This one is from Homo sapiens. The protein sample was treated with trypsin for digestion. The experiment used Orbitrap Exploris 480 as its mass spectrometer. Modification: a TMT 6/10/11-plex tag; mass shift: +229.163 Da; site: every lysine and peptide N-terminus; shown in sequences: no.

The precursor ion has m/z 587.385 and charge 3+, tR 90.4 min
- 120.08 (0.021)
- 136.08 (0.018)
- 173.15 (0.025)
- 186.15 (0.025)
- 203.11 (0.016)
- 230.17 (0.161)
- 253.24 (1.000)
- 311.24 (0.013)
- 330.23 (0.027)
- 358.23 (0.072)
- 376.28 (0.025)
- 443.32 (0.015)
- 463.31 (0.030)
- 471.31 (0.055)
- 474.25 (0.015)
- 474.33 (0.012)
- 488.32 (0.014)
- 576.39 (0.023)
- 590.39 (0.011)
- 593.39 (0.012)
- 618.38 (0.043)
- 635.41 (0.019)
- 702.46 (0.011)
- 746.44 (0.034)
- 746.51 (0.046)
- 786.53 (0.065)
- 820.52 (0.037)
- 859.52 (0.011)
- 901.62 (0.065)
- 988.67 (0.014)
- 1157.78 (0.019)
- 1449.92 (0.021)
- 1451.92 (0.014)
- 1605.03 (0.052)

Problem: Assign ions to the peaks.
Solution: 376.28 y1 +K, 901.62 y4 +PAK, 358.23 b1 +Q, 471.31 b2 +L, 618.38 b3 +F, 746.44 b4 +Q, 859.52 b5 +L, 330.23 a1, 443.32 a2, 590.39 a3, 120.08 imm F, 230.17 intact tag

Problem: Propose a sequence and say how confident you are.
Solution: {"QLFQLPAKK": "secure"}

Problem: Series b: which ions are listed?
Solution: b1, b2, b3, b4 and b5.

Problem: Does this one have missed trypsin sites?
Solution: 1 altogether: after K8.